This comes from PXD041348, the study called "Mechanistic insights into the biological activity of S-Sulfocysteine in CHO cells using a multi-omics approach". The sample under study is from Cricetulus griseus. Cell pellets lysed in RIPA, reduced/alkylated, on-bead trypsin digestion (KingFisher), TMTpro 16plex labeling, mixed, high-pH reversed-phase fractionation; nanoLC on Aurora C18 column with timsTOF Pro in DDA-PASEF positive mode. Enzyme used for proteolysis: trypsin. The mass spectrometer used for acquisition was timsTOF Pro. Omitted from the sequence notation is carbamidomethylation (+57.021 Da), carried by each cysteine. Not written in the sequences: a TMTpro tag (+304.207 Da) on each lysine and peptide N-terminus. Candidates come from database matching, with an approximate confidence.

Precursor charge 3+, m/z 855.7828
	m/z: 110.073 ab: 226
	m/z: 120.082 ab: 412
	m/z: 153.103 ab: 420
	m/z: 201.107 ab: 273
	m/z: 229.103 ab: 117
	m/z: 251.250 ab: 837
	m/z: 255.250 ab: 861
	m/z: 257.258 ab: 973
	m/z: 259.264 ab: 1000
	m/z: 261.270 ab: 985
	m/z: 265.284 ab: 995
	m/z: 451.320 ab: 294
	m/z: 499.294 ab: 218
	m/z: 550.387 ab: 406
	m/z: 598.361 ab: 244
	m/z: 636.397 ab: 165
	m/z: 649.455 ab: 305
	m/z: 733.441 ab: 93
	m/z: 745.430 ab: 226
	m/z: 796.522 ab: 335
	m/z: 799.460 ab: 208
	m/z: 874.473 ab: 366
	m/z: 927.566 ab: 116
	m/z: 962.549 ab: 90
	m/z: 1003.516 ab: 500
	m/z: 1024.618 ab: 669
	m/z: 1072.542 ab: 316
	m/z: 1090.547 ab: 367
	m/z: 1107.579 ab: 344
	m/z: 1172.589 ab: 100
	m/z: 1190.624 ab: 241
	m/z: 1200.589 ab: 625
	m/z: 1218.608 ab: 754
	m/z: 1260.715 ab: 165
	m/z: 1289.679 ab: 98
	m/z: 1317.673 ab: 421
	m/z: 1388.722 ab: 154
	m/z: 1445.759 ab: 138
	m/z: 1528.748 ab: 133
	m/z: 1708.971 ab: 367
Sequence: LDSLQTLNACCSVYGQK, probability 90%
Modifications: only the fixed ones
Elemental formula: C97[13C]14H183N25[15N]4O35S2
Monoisotopic mass: 2564.3224 Da
Mass error: +1.6 ppm
Intensity explained: 7%
Cleavages seen: 6 of 16
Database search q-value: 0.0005
Source protein: MMS19 nucleotide excision repair protein (Mms19, A0A8C2MUL4)
Organism: Cricetulus griseus
Marked peaks:
  451.320 y1
  636.397 y3
  733.441 b4
  799.460 y4
  962.549 b6
  1260.715 b9